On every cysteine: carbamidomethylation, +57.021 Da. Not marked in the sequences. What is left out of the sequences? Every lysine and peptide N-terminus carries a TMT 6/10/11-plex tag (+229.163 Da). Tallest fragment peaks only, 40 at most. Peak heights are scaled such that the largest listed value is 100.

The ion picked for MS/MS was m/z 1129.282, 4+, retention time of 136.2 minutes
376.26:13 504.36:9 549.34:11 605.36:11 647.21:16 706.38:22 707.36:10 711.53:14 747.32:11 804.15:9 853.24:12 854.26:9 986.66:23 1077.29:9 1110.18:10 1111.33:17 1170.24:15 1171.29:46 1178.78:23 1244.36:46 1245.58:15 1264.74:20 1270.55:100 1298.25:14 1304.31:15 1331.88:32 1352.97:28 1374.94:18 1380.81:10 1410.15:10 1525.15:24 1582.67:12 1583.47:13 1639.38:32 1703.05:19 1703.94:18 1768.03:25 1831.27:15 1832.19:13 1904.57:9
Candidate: EREPEPEPVEANSEESDSVFSENTEDLQEQFTTQK as its M+1 isotope
Certainty: outside chance, 25%
Other candidates: EREPEPEPVEANSEESDSVFSEN[Deamidated]TEDLQEQFTTQK, outside chance, 20%; EREPEPEPVEAN[Deamidated]SEESDSVFSENTEDLQEQFTTQK, outside chance, 15%; EREPEPEPVEANSEESDSVFSENTEDLQ[Deamidated]EQFTTQK, outside chance, 5%; none of these, outside chance, 35%
Peak annotations for the first candidate: 1244.36 -> b(20)++, 706.38 -> y(4), 1264.74 -> a(9), 647.21 -> b(9)++, 1831.27 -> b(30)++, 711.53 -> b(10)++, 376.26 -> y(1), 747.32 -> b(11)++, 605.36 -> y(3), 707.36 -> y(4) 13C, 1904.57 -> b(31)++, 504.36 -> y(2), 804.15 -> b(12)++, 1077.29 -> b(17)++

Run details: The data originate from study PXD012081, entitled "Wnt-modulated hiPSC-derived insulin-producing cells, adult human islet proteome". Species of origin: Homo sapiens. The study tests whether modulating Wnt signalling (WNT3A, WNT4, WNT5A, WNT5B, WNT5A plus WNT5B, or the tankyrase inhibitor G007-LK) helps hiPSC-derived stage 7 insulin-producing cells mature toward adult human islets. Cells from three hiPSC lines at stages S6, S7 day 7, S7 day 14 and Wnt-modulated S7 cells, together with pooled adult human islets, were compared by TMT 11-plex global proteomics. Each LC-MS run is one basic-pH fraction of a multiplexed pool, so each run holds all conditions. Recorded for this sample: run type: fraction series; material: hiPSC-derived pancreatic endocrine cells and adult pancreatic islets (mixed in TMT pool); extract: basic pH reversed-phase peptide fraction. Protein cleavage by trypsin. Fragmentation by CID; spectra measured on Orbitrap Fusion. Fragments were measured at unit resolution, so match them within 0.5 m/z.